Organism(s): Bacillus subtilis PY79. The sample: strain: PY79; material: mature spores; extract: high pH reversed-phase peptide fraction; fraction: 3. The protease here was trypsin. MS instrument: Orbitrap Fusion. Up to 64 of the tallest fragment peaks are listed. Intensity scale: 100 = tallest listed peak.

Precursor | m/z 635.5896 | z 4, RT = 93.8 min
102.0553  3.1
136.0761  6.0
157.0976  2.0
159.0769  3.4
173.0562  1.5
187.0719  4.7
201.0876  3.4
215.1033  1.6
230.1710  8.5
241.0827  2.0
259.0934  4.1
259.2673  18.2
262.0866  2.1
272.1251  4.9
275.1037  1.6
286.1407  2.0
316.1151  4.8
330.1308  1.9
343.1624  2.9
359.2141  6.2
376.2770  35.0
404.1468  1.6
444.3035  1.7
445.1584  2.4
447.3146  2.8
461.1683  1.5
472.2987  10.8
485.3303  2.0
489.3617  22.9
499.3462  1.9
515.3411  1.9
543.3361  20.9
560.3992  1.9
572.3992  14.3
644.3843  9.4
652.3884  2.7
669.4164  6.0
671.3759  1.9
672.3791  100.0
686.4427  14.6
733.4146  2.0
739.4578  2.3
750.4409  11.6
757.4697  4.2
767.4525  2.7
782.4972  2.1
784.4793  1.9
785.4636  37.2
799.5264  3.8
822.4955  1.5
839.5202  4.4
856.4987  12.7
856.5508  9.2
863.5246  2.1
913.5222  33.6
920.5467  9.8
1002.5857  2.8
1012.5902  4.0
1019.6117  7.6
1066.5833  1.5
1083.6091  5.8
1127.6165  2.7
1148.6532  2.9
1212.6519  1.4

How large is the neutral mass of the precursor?
By the relation M = (m/z − 1.00728) × 4, M is 2538.329 Da.

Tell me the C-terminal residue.
Residue: lysine (K).

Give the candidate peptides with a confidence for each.
- [+229.1629]-ELAEIAGVDAEEYGLNM[+15.9949]LK[+229.1629], probability 99%

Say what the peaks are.
376.2770 [y1+], 489.3617 [y2+], 750.4409 [y4+], 863.5246 [y5+], 920.5467 [y6+], 1083.6091 [y7+], 1212.6519 [y8+], 359.2141 [b1+], 472.2987 [b2+], 543.3361 [b3+], 672.3791 [b4+], 785.4636 [b5+], 856.4987 [b6+], 913.5222 [b7+], 1012.5902 [b8+], 1127.6165 [b9+], 572.3992 [y3-CH4SO+], 686.4427 [y4-CH4SO+], 733.4146 [y4-NH3+], 799.5264 [y5-CH4SO+], 856.5508 [y6-CH4SO+], 1019.6117 [y7-CH4SO+], 1066.5833 [y7-NH3+], 1148.6532 [y8-CH4SO+], 767.4525 [b5-H2O+], 444.3035 [a2+], 515.3411 [a3+], 644.3843 [a4+], 757.4697 [a5+], 157.0976 [internal-GV], 159.0769 [internal-DA-CO], 187.0719 [internal-DA], 201.0876 [internal-AE], 215.1033 [internal-VD], 241.0827 [internal-EE-H2O], 259.0934 [internal-EE], 262.0866 [internal-NM[+15.9949]], 272.1251 [internal-GVD], 286.1407 [internal-VDA], 316.1151 [internal-DAE], 330.1308 [internal-AEE], 343.1624 [internal-AGVD], 445.1584 [internal-DAEE], 102.0553 [imm(E)], 136.0761 [imm(Y)], 230.1710 [intact tag]

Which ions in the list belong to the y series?
y1, y2, y4, y5, y6, y7 and y8.

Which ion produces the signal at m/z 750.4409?
m/z 750.4409 is y4+: the last 4 residues (NMLK), charge 1+.